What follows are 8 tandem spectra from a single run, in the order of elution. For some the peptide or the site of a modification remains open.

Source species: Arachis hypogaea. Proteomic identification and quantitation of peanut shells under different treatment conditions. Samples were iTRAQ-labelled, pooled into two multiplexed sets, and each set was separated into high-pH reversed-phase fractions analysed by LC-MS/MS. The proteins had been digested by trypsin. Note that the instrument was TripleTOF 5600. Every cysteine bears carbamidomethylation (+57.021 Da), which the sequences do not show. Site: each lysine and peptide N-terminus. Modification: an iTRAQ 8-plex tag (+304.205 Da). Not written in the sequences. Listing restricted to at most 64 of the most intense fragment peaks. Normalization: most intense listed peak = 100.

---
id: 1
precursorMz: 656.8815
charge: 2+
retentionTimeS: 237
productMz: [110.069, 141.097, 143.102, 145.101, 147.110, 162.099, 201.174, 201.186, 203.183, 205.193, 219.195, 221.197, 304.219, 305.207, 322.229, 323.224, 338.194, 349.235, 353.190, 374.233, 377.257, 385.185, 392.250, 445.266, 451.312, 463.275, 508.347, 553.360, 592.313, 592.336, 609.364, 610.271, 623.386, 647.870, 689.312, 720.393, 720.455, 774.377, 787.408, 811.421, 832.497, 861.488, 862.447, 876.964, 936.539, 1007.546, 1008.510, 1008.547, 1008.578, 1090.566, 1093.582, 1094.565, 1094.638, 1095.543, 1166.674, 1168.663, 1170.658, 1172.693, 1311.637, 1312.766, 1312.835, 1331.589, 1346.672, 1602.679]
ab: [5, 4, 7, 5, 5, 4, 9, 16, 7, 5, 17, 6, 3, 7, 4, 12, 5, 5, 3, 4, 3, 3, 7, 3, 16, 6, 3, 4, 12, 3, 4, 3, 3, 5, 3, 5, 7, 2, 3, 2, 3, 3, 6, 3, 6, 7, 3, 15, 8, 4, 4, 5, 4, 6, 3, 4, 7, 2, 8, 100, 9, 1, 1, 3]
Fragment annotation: 451.312 is y1 | 392.250 is b1 | 463.275 is b2 | 592.313 is b3 | 720.393 is b4 | 862.447 is b6 | 832.497 is y5-H2O | 445.266 is b2-H2O | 774.377 is b5-NH3 | 647.870 is precursor-H2O^2 | 305.207 is cleaved tag
Plausible peptides:
1. SAEQAAK | 0.30

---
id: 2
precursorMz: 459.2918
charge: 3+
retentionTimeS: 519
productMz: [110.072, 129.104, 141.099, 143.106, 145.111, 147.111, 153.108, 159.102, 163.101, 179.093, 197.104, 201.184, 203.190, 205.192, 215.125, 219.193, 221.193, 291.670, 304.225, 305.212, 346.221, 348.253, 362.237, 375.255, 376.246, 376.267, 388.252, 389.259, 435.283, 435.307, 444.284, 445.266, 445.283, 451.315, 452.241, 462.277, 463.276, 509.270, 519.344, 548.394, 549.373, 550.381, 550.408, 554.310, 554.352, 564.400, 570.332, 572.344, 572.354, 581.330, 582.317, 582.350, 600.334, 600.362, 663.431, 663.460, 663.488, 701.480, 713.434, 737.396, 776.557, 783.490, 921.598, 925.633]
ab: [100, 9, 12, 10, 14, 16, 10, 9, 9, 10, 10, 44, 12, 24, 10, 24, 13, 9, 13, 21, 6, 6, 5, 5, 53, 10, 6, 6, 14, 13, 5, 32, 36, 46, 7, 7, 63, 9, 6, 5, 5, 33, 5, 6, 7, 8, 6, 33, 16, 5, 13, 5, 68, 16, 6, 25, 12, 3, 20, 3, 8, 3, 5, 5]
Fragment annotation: 451.315 is y1 | 550.381 is y2 | 663.460 is y3 | 776.557 is y4 | 376.246 is b1 | 463.276 is b2 | 600.334 is b3 | 445.266 is b2-H2O | 582.317 is b3-H2O | 291.670 is b3-H2O^2 | 348.253 is a1 | 435.283 is a2 | 572.344 is a3 | 110.072 is immonium H
Plausible peptides:
1. ASHILVK | 0.90
Intensity explained: 49% | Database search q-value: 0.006 | Residues the ladder does not order: none

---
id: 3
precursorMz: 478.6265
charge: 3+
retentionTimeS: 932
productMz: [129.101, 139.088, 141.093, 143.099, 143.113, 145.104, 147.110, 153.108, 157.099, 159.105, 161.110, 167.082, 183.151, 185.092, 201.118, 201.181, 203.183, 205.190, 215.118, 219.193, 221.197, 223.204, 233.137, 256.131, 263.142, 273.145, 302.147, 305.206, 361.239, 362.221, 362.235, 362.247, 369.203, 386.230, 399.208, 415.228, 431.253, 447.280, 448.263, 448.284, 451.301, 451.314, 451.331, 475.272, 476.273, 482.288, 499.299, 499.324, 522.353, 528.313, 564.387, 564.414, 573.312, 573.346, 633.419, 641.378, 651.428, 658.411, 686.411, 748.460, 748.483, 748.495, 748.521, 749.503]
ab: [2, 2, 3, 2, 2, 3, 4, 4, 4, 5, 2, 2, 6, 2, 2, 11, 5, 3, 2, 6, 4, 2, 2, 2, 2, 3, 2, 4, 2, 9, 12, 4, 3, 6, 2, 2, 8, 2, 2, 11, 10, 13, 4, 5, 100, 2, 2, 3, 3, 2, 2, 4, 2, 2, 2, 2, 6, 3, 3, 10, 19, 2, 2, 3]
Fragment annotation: 451.314 is y1 | 651.428 is y3 | 748.483 is y4 | 362.235 is b1 | 476.273 is b2 | 686.411 is b4 | 633.419 is y3-H2O | 528.313 is y7-NH3^2 | 448.284 is a2 | 658.411 is a4 | 167.082 is internal PS-H2O | 185.092 is internal PS
Plausible peptides:
1. GNPIPSIK | 0.60

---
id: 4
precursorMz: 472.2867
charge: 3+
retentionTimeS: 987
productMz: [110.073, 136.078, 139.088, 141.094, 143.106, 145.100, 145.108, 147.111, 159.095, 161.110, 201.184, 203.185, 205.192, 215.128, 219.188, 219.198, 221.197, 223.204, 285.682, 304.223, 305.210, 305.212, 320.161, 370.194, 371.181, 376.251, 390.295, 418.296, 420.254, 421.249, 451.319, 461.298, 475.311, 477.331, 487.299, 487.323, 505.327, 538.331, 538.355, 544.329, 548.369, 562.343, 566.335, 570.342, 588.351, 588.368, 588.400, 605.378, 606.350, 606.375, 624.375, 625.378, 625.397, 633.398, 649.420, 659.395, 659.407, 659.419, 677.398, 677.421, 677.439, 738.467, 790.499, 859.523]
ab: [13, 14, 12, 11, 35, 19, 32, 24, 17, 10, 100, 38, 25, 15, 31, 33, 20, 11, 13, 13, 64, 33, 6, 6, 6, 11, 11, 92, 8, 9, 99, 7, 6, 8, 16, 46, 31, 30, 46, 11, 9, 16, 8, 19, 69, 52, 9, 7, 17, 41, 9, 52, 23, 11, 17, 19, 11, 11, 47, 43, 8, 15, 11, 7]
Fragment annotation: 451.319 is y1 | 538.355 is y2 | 625.378 is y3 | 738.467 is y4 | 418.296 is b1 | 505.327 is b2 | 606.375 is b3 | 677.421 is b4 | 790.499 is b5 | 487.323 is b2-H2O | 588.368 is b3-H2O | 659.407 is b4-H2O | 859.523 is b6-H2O | 390.295 is a1 | 477.331 is a2 | 649.420 is a4 | 305.212 is cleaved tag
Plausible peptides:
1. ISTALSSK | 0.98
Intensity explained: 39% | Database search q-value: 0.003 | Residues the ladder does not order: none

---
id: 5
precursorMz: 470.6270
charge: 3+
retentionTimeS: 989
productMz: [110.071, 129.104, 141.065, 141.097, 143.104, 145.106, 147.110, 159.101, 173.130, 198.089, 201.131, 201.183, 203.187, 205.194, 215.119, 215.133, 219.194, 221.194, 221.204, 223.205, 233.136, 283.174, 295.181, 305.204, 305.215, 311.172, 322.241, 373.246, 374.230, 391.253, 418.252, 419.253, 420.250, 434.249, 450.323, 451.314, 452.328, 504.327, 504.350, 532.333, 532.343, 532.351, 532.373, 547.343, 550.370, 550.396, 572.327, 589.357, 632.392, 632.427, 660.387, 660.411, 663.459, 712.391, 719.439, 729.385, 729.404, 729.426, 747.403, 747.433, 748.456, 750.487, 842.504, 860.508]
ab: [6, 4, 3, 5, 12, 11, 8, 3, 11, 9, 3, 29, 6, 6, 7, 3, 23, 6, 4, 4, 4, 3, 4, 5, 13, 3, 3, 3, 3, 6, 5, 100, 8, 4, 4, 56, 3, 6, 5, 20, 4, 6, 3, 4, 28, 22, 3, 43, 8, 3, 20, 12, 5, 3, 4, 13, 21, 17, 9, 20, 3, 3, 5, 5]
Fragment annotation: 451.314 is y1 | 550.396 is y2 | 663.459 is y3 | 750.487 is y4 | 419.253 is b1 | 532.343 is b2 | 589.357 is b3 | 660.387 is b4 | 747.433 is b5 | 860.508 is b6 | 532.373 is y2-H2O | 572.327 is b3-NH3 | 729.426 is b5-H2O | 842.504 is b6-H2O | 391.253 is a1 | 504.350 is a2
Plausible peptides:
1. NIGASLVK | 0.95
Intensity explained: 46% | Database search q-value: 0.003 | Residues the ladder does not order: none

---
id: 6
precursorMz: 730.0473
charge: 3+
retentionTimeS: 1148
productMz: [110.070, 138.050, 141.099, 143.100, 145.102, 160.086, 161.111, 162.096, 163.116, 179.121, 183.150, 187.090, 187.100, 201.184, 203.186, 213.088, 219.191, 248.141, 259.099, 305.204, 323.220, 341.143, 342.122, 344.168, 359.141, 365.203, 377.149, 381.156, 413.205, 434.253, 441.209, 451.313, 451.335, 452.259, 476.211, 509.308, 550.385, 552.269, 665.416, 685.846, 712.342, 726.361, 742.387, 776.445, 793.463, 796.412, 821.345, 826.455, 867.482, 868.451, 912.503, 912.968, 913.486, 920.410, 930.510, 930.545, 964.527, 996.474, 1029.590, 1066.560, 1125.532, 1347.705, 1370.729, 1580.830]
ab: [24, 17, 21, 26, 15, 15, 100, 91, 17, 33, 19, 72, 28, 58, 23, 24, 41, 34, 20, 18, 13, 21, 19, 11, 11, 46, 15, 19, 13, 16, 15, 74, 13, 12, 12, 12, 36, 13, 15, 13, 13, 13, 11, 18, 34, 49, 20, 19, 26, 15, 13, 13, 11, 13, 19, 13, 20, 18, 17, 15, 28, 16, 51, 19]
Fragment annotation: 451.313 is y1 | 867.482 is y5 | 964.527 is y6 | 509.308 is b2 | 796.412 is b5 | 1125.532 is b8
Plausible peptides:
1. FGTDAAEEVPATEDK | 0.60

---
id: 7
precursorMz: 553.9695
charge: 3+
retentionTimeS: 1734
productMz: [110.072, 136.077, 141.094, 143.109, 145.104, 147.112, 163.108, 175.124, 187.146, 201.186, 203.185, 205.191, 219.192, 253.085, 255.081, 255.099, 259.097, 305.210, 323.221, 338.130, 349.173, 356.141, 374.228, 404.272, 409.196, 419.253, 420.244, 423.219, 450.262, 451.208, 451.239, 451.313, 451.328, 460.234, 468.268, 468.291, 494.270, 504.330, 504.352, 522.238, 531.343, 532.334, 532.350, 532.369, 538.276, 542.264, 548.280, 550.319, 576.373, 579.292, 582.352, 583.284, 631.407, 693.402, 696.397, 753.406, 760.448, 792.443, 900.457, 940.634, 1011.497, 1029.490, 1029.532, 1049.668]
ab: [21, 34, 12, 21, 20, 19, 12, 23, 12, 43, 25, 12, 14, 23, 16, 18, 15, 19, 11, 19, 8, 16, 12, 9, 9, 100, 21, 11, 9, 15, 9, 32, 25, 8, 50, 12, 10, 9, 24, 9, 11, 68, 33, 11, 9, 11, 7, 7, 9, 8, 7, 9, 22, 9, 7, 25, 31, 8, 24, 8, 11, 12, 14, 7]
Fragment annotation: 468.268 is y4 | 583.284 is y5 | 753.406 is y7 | 900.457 is y8 | 419.253 is b1 | 532.334 is b2 | 631.407 is b3 | 760.448 is b4 | 451.239 is y4-NH3 | 1011.497 is y9-H2O | 504.352 is a2 | 110.072 is immonium H | 305.210 is cleaved tag
Plausible peptides:
1. NIVEFGLDHGVR | 0.95
Intensity explained: 36% | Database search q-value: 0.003 | Residues the ladder does not order: G6-L7, H9-R12

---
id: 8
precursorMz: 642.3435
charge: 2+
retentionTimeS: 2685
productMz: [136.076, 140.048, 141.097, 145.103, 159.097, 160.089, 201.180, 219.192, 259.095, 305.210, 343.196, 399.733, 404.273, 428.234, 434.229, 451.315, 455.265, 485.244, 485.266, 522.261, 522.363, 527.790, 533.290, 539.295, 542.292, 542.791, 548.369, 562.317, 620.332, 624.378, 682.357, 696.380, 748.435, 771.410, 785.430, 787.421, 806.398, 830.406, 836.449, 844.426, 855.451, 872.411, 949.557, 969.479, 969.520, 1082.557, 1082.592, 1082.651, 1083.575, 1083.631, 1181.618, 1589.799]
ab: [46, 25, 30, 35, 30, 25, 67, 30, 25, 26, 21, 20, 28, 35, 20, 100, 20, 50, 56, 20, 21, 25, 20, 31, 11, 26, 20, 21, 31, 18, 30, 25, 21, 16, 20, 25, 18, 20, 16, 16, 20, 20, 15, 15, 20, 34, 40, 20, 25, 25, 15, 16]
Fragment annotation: none
Plausible peptides: unassigned